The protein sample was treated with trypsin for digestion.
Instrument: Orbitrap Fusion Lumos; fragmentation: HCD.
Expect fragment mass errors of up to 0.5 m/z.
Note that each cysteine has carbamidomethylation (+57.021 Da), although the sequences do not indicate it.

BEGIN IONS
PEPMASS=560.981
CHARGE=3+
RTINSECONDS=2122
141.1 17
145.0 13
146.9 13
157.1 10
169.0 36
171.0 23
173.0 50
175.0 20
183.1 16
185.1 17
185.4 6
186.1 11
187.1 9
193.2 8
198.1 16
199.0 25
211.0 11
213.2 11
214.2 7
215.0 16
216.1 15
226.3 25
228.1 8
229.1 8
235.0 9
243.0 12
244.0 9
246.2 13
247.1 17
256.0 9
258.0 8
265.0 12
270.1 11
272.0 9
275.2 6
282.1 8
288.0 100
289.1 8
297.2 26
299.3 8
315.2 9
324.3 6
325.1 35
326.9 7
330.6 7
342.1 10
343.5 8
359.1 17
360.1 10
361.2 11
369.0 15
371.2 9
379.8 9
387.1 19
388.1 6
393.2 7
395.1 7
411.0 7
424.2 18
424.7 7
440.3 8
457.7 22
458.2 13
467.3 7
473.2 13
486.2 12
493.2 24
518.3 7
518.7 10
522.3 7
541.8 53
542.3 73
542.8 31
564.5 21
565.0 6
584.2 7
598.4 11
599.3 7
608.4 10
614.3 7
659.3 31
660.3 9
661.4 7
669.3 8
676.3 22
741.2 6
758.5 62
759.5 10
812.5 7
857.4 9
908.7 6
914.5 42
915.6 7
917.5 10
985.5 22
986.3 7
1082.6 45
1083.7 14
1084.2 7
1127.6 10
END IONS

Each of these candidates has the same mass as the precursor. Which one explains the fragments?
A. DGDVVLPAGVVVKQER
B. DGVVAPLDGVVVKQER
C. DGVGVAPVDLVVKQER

Candidate A. Ion types: b and y; matched: 18 for A, 11 for B and 8 for C.

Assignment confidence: very strong, 99%
Peaks accounted for:
- 175.0: y1
- 659.3: y5
- 758.5: y6
- 379.8: y6++
- 857.4: y7
- 914.5: y8
- 457.7: y8++
- 985.5: y9
- 493.2: y9++
- 1082.6: y10
- 542.3: y10++
- 598.4: y11++
- 173.0: b2
- 288.0: b3
- 387.1: b4
- 486.2: b5
- 157.1: y1-H2O
- 270.1: b3-H2O
- 359.1: a4
- 388.1: b4 13C
- 660.3: y5 13C
- 759.5: y6 13C
- 915.6: y8 13C
- 1083.7: y10 13C